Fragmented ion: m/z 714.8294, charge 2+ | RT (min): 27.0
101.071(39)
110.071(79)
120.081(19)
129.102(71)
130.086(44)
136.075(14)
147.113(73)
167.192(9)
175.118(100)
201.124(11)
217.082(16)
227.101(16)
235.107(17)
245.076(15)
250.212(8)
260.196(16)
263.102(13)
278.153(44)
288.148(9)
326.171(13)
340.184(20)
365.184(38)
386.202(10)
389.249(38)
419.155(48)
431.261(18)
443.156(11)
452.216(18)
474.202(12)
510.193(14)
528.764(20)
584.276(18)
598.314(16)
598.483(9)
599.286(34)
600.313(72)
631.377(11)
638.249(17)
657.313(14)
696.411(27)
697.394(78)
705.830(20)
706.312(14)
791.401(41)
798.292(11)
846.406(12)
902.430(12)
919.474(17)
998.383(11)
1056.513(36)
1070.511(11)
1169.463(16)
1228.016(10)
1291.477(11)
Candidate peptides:
* DEQHQC(+57.02)SLGNLK 0.99
Modifications: carbamidomethylation on C6
Theoretical neutral mass: 1427.6463 Da
Precursor mass error: -1.5 ppm
Protein: Extended synaptotagmin-2 (ESYT2, A0FGR8)
Organism: Homo sapiens
Order not fixed by the main ion series: G9-N10
Matched peaks: 101.071 immonium Q | 110.071 immonium H | 129.102 y1-18 | 130.086 y1-17 | 147.113 y1 | 217.082 a2 | 245.076 b2 | 260.196 y2 | 431.261 y4 | 443.156 b7^2 | 510.193 b4 | 528.764 y9^2 | 584.276 y10-17^2 | 631.377 y6 | 638.249 b5 | 657.313 y11^2 | 705.830 p-18^2 | 706.312 p-17^2 | 791.401 y7 | 798.292 b6 | 902.430 y8-17 | 919.474 y8 | 998.383 b8 | 1056.513 y9 | 1169.463 b10

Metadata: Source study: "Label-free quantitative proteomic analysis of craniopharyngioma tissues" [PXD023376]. The sample was sourced from Homo sapiens. The digest was prepared with trypsin. Instrument and fragmentation method: Q Exactive Plus, HCD.